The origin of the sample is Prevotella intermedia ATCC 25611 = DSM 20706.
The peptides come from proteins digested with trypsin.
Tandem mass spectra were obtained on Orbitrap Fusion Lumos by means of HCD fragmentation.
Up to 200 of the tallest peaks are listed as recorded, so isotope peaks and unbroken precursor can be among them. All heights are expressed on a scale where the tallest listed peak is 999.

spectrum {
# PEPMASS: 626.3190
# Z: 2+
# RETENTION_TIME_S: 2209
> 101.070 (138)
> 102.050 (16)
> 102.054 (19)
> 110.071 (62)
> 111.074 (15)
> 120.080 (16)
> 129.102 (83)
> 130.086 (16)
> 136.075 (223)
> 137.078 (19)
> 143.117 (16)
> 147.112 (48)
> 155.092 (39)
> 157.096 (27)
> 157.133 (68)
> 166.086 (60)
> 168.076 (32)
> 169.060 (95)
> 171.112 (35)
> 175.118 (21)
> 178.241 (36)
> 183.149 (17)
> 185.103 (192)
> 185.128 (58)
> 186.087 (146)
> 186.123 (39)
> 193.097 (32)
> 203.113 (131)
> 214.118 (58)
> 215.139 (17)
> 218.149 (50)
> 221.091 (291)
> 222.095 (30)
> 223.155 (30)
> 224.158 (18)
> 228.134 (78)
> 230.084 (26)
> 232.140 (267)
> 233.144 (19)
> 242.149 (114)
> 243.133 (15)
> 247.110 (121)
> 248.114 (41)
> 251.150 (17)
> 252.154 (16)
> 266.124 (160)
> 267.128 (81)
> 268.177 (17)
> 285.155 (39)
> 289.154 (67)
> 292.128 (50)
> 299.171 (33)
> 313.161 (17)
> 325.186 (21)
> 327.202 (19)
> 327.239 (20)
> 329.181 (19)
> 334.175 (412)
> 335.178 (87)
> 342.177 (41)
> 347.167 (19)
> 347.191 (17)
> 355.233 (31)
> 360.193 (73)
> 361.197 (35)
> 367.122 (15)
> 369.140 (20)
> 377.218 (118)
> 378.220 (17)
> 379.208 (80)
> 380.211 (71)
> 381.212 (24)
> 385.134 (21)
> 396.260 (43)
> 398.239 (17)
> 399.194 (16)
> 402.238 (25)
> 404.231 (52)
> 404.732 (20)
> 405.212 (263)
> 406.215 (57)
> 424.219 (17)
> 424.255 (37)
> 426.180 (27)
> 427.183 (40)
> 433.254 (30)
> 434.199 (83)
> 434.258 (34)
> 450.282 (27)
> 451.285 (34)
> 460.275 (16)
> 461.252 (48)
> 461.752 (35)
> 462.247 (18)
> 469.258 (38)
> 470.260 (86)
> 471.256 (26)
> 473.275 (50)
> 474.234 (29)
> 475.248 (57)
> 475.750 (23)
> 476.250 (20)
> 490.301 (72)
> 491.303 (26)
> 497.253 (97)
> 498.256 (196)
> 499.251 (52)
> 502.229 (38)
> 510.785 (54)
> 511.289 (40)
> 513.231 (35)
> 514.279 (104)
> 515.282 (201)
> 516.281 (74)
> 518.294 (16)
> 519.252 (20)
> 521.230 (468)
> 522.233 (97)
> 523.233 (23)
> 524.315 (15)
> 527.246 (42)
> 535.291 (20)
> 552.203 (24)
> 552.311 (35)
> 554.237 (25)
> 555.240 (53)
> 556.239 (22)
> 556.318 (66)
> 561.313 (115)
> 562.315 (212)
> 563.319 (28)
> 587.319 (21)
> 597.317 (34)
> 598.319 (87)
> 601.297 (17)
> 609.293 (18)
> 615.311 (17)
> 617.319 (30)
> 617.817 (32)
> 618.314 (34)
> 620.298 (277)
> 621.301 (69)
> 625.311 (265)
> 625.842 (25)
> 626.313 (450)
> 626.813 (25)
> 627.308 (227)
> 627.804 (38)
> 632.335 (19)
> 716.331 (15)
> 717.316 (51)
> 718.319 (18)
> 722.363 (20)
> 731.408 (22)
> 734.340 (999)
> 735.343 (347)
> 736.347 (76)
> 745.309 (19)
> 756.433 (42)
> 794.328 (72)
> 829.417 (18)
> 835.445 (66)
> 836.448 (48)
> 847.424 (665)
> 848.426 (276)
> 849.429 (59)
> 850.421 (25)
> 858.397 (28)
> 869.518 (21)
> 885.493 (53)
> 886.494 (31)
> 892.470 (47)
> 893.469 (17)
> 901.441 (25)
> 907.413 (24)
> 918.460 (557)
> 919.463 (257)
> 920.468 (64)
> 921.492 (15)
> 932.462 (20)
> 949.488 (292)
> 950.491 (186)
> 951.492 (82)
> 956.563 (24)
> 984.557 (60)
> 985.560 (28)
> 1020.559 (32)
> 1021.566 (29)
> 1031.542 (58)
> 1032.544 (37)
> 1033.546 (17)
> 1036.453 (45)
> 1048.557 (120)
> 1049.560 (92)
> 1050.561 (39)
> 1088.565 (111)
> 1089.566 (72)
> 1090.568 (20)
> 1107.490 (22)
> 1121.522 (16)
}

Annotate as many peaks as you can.
175.118 [y1] | 232.140 [y2] | 347.167 [y3] | 434.199 [y4] | 521.230 [y5] | 620.298 [y6] | 734.340 [y7] | 847.424 [y8] | 424.219 [y8 2+] | 918.460 [y9] | 1031.542 [y10] | 1088.565 [y11] | 221.091 [b2] | 334.175 [b3] | 405.212 [b4] | 518.294 [b5] | 632.335 [b6] | 731.408 [b7] | 716.331 [y7-H2O] | 717.316 [y7-NH3] | 829.417 [y8-H2O] | 901.441 [y9-NH3] | 615.311 [b6-NH3] | 193.097 [a2] | 377.218 [a4] | 490.301 [a5] | 617.319 [parent-H2O 2+] | 143.117 [GL-CO internal] | 157.133 [LA-CO internal] | 171.112 [GL internal] | 185.128 [LA internal] | 186.123 [NV-CO internal] | 214.118 [NV internal] | 228.134 [IN internal] | 242.149 [GLA internal] | 299.171 [AIN internal] | 327.202 [INV internal] | 355.233 [GLAI internal] | 398.239 [AINV internal] | 136.075 [immonium Y] | 137.078 [immonium Y iso1] | 222.095 [b2 iso1] | 233.144 [y2 iso1] | 335.178 [b3 iso1] | 378.220 [a4 iso1] | 406.215 [b4 iso1] | 491.303 [a5 iso1] | 522.233 [y5 iso1] | 523.233 [y5 iso2] | 617.817 [parent-H2O 2+ iso1] | 618.314 [parent-H2O 2+ iso2] | 621.301 [y6 iso1] | 718.319 [y7-NH3 iso1] | 735.343 [y7 iso1] | 736.347 [y7 iso2] | 848.426 [y8 iso1] | 849.429 [y8 iso2] | 919.463 [y9 iso1] | 920.468 [y9 iso2] | 1032.544 [y10 iso1] | 1033.546 [y10 iso2] | 1089.566 [y11 iso1] | 1090.568 [y11 iso2]

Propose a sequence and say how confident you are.
YGLAINVSSDGR
Assignment confidence: firm

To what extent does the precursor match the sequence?
The computed m/z is 626.3200; the error is therefore -1.7 ppm.

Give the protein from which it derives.
Por secretion system protein (CTM62_12825, A0A2D3LAM2), residues 194 to 205 (not unique: other genes encoding it, 11).